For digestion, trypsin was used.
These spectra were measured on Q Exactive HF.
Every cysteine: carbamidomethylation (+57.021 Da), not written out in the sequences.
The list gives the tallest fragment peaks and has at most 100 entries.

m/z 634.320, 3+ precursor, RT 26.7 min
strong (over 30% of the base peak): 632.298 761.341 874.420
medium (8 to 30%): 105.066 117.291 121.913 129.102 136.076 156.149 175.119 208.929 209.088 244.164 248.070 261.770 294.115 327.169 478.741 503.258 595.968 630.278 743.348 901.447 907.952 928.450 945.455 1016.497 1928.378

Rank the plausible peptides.
1) VDEREKQAALEEEQAR: secure

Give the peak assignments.
761.341 -> y6, 632.298 -> y5, 874.420 -> y7, 175.119 -> y1, 945.455 -> y8, 478.741 -> b8(2+), 1016.497 -> y9, 901.447 -> y15(2+), 503.258 -> y4, 928.450 -> y8-NH3

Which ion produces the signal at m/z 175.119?
That peak, m/z 175.119, is y1: the last residue (R), charge 1+.

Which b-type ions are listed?
b8.

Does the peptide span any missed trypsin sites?
2 found, after R4 and K6.

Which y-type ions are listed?
y1, y4, y5, y6, y7, y8, y9 and y15.